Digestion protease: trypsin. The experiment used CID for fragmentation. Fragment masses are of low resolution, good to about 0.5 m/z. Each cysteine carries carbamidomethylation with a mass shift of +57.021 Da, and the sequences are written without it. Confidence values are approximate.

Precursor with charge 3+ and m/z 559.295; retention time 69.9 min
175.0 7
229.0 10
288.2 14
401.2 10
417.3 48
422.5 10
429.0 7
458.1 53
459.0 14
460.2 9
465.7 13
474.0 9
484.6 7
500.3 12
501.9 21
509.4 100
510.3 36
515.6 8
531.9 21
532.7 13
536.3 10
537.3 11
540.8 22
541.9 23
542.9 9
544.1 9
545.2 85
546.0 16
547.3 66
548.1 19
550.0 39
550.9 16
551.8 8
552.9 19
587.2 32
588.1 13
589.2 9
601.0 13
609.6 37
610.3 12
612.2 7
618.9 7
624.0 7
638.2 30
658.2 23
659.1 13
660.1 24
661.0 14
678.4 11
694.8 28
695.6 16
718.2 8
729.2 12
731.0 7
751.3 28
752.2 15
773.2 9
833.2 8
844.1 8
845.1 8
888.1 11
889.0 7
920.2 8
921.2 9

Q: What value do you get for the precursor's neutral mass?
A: 1674.863 Da, found by subtracting 1.00728 from the m/z and multiplying the difference by 3.

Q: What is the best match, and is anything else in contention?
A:
1) QAVLM[Oxidation]SATEAAEGLLR | 99%

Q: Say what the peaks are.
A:
* 175.0 = y1
* 288.2 = y2
* 401.2 = y3
* 458.1 = y4
* 587.2 = y5
* 658.2 = y6
* 729.2 = y7
* 515.6 = y10++
* 474.0 = b9++
* 509.4 = b10++
* 545.2 = b11++
* 609.6 = b12++
* 638.2 = b13++
* 694.8 = b14++
* 751.3 = b15++
* 536.3 = b11-H2O++
* 459.0 = y4 M+1
* 588.1 = y5 M+1
* 659.1 = y6 M+1

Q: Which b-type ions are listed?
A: b9, b10, b11, b12, b13, b14 and b15.

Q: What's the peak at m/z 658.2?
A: m/z 658.2 represents y6, namely the last 6 residues (AEGLLR), charge 1+.

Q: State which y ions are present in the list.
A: y1, y2, y3, y4, y5, y6, y7 and y10.